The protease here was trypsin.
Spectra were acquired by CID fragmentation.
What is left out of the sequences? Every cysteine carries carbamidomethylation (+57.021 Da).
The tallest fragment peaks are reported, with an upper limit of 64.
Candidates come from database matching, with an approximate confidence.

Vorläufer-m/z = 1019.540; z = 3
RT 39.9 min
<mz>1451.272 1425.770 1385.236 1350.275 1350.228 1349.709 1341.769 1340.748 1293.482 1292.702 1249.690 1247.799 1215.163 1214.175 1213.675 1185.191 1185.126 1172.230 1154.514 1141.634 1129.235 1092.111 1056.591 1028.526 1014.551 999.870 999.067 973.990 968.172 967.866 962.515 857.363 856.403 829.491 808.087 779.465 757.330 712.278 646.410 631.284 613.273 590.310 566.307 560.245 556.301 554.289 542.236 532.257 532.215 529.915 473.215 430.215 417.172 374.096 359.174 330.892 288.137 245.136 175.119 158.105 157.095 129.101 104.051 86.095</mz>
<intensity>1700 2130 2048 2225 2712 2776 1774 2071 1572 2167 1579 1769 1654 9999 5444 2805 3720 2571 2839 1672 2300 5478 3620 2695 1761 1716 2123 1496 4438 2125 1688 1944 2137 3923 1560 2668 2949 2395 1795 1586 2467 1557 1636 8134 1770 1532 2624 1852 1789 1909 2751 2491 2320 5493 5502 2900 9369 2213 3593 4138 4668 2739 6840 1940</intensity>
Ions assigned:
175.12: y1
646.41: y5
566.31: y10 2+
999.07: y18 2+
1056.59: y19 2+
1092.11: y20 2+
1141.63: y21 2+
1213.68: y23 2+
1292.70: y25 2+
1349.71: y26 2+
1385.24: y27 2+
157.10: b1
288.14: b2
359.17: b3
473.22: b4
560.25: b5
631.28: b6
1340.75: y26-H2O 2+
542.24: b5-H2O
613.27: b6-H2O
757.33: b8-H2O
856.40: b9-H2O
857.36: b9-NH3
129.10: a1
86.10: Imm-L/I
104.05: Imm-M
1214.18: y23 2+ 13C
Suggested sequence: [+43.0058]-LMANSAGSVADLVEVGIRVEGLADVIMKR
Confidence: toss-up
Observed mass: 3055.598 Da